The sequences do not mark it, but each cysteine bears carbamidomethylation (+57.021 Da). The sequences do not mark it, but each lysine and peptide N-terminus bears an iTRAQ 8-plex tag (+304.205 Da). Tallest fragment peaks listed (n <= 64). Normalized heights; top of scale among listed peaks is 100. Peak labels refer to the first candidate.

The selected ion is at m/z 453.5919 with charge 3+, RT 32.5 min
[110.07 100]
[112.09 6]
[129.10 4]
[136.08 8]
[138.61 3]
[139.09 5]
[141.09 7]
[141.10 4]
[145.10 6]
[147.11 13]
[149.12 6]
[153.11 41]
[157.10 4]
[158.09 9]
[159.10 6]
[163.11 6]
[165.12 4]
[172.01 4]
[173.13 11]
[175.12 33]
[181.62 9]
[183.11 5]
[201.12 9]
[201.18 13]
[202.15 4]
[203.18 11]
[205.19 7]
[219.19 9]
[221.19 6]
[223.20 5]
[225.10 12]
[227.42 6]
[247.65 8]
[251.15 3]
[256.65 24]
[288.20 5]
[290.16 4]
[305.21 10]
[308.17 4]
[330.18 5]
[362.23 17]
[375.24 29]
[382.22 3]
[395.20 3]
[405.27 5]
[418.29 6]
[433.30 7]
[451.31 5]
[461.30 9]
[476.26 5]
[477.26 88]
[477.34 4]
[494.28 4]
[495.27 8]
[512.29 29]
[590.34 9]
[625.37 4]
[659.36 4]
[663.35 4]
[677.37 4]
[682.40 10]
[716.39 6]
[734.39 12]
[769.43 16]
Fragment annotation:
175.12: y1
288.20: y2
375.24: y3
512.29: y4
256.65: y4^2
625.37: y5
682.40: y6
769.43: y7
362.23: b1
477.26: b2
590.34: b3
677.37: b4
734.39: b5
158.09: y1-NH3
494.28: y4-H2O
495.27: y4-NH3
247.65: y4-H2O^2
659.36: b4-H2O
716.39: b5-H2O
173.13: LS-CO internal
183.11: LS-H2O internal
201.12: LS internal
225.10: HS internal
251.15: LH internal
308.17: GLH internal
395.20: SGLH internal
110.07: imm H
112.09: imm R-NH3
Top candidate: GDLSGLHSLR, 0.99
Mods: only the fixed ones
Chemical formula: C51[13C]7H99N18[15N]O18
Error: -6.0 ppm
Matched intensity: 65%
Bond coverage: 9 of 9
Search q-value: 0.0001
Precursor neutral mass: 1357.754 Da
Order not fixed by the main ion series: none

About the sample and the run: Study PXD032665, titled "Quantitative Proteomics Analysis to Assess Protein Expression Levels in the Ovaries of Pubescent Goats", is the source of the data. The material is from Capra hircus. Proteins were proteolysed with trypsin. Acquisition was done on Q Exactive HF.